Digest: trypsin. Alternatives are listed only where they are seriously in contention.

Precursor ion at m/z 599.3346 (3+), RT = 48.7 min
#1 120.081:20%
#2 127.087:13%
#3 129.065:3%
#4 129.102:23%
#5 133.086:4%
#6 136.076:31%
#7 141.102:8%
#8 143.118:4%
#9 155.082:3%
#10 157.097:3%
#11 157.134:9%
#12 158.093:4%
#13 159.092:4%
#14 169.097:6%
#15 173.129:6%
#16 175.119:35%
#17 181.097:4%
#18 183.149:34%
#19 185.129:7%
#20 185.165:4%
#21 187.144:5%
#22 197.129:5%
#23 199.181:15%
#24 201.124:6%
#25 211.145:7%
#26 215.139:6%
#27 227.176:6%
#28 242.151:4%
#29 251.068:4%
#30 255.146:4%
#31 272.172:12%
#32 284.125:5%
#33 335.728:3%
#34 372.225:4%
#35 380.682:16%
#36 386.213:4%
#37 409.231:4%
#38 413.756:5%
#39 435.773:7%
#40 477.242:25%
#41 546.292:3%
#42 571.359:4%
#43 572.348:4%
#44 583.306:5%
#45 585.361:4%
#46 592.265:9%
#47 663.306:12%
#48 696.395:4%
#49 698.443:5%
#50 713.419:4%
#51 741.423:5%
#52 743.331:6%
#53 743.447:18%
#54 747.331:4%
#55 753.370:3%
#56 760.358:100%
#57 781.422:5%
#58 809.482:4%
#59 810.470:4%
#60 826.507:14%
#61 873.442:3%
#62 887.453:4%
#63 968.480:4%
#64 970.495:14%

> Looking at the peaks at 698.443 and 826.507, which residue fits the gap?
The gap comes to 128.064. The residue that fits is glutamine (Q), residue mass 128.059.

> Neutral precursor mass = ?
In daltons, 1794.982, from (m/z − 1.00728) × 3.

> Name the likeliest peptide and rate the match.
  ILKETLQPLPADTSNR, probability 0.99

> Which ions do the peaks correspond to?
internal PA-CO 141.102 | y1-NH3 158.093 | internal PA 169.097 | y1 175.119 | internal PL-CO 183.149 | internal TL-CO 187.144 | internal TL-H2O 197.129 | a2 199.181 | internal PL 211.145 | internal TL 215.139 | b2 227.176 | internal LQ 242.151 | internal PAD 284.125 | y7++ 380.682 | b7++ 413.756 | y4 477.242 | b5 585.361 | y5 592.265 | y6 663.306 | b6 698.443 | y7-NH3 743.331 | y7 760.358 | b7-NH3 809.482 | b7 826.507 | y8 873.442 | y9 970.495